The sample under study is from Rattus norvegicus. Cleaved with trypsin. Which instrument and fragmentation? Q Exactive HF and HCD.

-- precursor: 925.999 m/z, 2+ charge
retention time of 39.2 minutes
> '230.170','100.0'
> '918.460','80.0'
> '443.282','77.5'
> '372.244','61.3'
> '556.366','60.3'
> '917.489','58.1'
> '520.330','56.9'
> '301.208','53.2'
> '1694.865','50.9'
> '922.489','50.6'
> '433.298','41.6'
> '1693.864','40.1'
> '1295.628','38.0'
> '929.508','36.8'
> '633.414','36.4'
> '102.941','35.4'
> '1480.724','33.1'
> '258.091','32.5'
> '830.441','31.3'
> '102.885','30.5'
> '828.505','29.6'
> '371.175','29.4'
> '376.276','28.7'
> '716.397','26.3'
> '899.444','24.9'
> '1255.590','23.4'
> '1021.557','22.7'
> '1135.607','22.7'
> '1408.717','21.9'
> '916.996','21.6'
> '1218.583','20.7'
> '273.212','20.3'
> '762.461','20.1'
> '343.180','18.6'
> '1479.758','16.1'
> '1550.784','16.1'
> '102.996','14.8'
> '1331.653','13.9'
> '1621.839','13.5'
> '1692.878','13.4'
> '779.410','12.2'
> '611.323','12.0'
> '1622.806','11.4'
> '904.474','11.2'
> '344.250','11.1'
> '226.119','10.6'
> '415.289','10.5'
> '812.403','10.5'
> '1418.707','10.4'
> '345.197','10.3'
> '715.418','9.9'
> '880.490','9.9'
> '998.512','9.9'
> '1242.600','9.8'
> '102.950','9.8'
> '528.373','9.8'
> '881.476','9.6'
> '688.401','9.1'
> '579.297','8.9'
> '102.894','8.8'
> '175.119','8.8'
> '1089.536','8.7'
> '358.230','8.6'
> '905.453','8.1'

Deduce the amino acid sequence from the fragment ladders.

Precursor: m/z 925.999; charge: 2+; neutral mass: 1849.983 Da.

y series, read from the C-terminus, beginning at water plus a proton (19.018):
y1 376.276: +357.258 = K(+229.16)
y2 433.298: +57.022 = G
y3 520.330: +87.032 = S
y4 633.414: +113.084 = L/I
y5 762.461: +129.047 = E
y6 922.489: +160.028 = C(+57.02)
y7 1021.557: +99.068 = V
y8 1135.607: +114.050 = N
y9 1295.628: +160.021 = C(+57.02)
y10 1408.717: +113.089 = L/I
y11 1479.758: +71.041 = A
y12 1550.784: +71.026 = A
MH+ - last y ion: 300.21 = A with the terminal +229.16

b series, read from the N-terminus, starting from a proton (1.007):
b1 301.208: +300.201 = A with the terminal +229.16
b2 372.244: +71.036 = A
b3 443.282: +71.038 = A
b4 556.366: +113.084 = L/I
b5 716.397: +160.031 = C(+57.02)
b6 830.441: +114.044 = N
b7 929.508: +99.067 = V
b8 1089.536: +160.028 = C(+57.02)
b9 1218.583: +129.047 = E
b11 1418.707: +200.124 = possibly L/I + S, or T + V (order not shown)
MH+ - H2O - last b ion: 414.27 = possibly G + K(+229.16) (order not shown)

The peptide [+229.1629]-AAALC[+57.0215]NVC[+57.0215]ELSGK[+229.1629] is the match, with a theoretical mass of 1849.980 Da. The masses do not tell L from I, so that choice is not read from the ladders.

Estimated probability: 0.99
Fragment assignments: 230.17 cleaved tag | 273.21 a1 | 301.21 b1 | 344.25 a2 | 372.24 b2 | 376.28 y1 | 415.29 a3 | 433.30 y2 | 443.28 b3 | 520.33 y3 | 528.37 a4 | 556.37 b4 | 633.41 y4 | 688.40 a5 | 716.40 b5 | 762.46 y5 | 830.44 b6 | 904.47 y6-18 | 905.45 y6-17 | 917.00 parent-18(2+) | 917.49 parent-17(2+) | 922.49 y6 | 929.51 b7 | 1021.56 y7 | 1089.54 b8 | 1135.61 y8 | 1218.58 b9 | 1295.63 y9 | 1408.72 y10 | 1418.71 b11 | 1479.76 y11 | 1550.78 y12